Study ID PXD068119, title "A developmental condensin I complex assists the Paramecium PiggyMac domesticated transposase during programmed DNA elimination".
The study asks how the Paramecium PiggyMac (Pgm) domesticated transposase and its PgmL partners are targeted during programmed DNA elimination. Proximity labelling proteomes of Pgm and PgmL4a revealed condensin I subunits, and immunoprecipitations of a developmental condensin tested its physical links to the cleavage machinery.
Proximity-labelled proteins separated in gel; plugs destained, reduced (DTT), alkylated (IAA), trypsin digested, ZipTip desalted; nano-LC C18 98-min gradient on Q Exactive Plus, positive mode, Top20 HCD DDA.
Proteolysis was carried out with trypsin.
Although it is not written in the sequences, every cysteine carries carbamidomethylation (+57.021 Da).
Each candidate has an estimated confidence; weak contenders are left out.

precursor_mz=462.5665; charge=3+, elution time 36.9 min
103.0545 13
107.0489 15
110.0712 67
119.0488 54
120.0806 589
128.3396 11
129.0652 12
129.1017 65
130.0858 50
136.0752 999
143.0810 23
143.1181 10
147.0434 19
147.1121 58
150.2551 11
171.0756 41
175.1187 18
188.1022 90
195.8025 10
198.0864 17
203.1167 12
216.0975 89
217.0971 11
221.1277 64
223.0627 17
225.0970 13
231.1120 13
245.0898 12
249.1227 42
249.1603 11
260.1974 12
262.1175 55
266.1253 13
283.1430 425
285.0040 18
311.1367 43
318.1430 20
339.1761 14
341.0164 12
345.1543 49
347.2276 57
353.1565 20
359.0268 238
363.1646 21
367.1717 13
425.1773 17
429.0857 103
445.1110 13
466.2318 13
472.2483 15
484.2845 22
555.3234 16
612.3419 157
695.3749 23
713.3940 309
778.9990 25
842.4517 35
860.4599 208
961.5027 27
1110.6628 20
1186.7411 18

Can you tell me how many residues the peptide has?
12 amino acid residues.

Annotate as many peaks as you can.
| m/z | ion |
|---|---|
| 147.1121 | y1 +K |
| 260.1974 | y2 +L |
| 347.2276 | y3 +S |
| 484.2845 | y4 +H |
| 555.3234 | y5 +A |
| 612.3419 | y6 +G |
| 713.3940 | y7 +T |
| 860.4599 | y8 +F |
| 961.5027 | y9 +T |
| 311.1367 | b2 +YF |
| 425.1773 | b3 +N |
| 129.1017 | y1-H2O |
| 130.0858 | y1-NH3 |
| 695.3749 | y7-H2O |
| 842.4517 | y8-H2O |
| 472.2483 | y9-H2O²⁺ |
| 283.1430 | a2 |
| 129.0652 | int. GA |
| 188.1022 | int. NT-CO |
| 198.0864 | int. NT-H2O |
| 216.0975 | int. NT |
| 221.1277 | int. TF-CO |
| 225.0970 | int. HS |
| 231.1120 | int. TF-H2O |
| 249.1227 | int. TF |
| 262.1175 | int. FN |
| 266.1253 | int. GAH |
| 345.1543 | int. FNT-H2O |
| 353.1565 | int. GAHS |
| 363.1646 | int. FNT |
| 367.1717 | int. TGAH |
| 110.0712 | imm. H |
| 120.0806 | imm. F |
| 136.0752 | imm. Y |

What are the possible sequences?
YFNTFTGAHSLK
Posterior probability: 0.99

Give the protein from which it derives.
60S ribosomal protein L37a (GSPATT00022135001, A0E0Z9), residues 37 to 48; number of other genes with the same peptide: 9.